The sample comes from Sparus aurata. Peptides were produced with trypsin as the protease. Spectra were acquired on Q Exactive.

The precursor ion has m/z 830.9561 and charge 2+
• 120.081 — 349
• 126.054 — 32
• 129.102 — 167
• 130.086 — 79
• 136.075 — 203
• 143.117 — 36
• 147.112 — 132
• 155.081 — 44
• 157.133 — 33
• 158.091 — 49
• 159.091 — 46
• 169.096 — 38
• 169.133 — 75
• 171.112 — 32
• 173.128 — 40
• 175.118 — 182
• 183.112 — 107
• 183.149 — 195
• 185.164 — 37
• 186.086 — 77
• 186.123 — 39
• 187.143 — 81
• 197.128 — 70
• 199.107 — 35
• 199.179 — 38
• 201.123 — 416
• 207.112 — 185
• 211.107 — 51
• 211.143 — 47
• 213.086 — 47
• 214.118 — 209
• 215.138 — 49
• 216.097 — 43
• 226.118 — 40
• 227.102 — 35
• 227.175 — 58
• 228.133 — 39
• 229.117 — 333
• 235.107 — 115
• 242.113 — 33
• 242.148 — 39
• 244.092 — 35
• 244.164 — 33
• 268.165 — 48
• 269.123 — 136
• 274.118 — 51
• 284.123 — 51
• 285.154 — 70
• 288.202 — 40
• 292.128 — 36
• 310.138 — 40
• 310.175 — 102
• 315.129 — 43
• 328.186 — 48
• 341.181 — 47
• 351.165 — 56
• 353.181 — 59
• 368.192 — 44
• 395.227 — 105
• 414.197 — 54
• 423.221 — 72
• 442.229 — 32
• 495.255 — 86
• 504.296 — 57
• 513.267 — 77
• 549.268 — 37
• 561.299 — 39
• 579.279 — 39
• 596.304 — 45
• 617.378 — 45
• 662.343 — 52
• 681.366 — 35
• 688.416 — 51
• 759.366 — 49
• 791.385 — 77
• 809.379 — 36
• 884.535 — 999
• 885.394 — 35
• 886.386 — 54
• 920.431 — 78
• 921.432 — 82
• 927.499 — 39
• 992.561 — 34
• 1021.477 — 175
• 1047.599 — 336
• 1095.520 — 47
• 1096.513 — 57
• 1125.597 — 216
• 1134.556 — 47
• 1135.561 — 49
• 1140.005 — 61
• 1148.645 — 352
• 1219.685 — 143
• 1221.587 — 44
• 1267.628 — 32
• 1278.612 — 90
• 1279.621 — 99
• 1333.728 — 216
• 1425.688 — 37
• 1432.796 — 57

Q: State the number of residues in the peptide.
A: Its length is 15 residues.

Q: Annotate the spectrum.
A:
- Imm-Y, 136.08
- internal-VA-CO, 143.12
- y1-NH3, 158.09
- internal-PV-CO, 169.13
- internal-VA, 171.11
- y1, 175.12
- internal-NA, 186.09
- internal-VN-CO, 186.12
- internal-PV, 197.13
- a2, 201.12
- b2-H2O, 211.11
- internal-VN, 214.12
- b2, 229.12
- internal-PVA, 268.17
- internal-VNA, 285.15
- b3-H2O, 310.18
- b3, 328.19
- b4, 442.23
- b5-H2O, 495.26
- y4, 504.30
- b5, 513.27
- b6-H2O, 596.30
- y5, 617.38
- y6, 688.42
- b7-H2O, 759.37
- y8, 884.54
- y9, 1047.60
- y10, 1148.65
- y11, 1219.69
- y12, 1333.73
- y13, 1432.80

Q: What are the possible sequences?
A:
1. EVVNATYPVAIVMVR: 99%